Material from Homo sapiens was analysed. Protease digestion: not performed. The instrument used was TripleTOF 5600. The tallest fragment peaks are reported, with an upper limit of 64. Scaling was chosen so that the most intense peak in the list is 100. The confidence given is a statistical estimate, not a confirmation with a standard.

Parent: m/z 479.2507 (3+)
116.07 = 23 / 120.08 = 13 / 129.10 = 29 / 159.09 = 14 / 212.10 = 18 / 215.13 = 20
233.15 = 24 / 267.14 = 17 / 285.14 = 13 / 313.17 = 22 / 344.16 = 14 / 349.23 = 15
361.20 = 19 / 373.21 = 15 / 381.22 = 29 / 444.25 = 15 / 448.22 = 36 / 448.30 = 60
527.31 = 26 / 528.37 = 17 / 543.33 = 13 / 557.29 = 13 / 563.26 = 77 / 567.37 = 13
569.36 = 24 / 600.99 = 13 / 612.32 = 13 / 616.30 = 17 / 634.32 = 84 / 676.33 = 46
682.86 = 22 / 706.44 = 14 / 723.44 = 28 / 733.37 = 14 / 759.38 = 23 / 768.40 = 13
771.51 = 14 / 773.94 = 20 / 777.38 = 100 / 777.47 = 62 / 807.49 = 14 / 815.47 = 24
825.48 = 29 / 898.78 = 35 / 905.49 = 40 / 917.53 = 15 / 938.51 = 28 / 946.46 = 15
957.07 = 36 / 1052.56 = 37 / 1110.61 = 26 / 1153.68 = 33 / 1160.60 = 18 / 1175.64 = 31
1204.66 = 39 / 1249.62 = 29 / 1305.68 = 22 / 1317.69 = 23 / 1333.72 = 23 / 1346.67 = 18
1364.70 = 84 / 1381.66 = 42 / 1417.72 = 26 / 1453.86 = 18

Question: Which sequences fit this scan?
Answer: APNTFKTLDSWR - 99%

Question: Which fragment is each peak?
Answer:
  777.38 y6+
  634.32 y10++
  1364.70 y11+
  563.26 y4+
  676.33 y5+
  905.49 y7+
  1052.56 y8+
  1249.62 y10-H2O+
  759.38 y6-H2O+
  682.86 y11++
  361.20 y2+
  1346.67 y11-H2O+
  159.09 Imm-W
  120.08 Imm-F

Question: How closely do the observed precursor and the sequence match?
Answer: The calculated m/z equals 479.2491; accordingly, the error equals +3.3 ppm.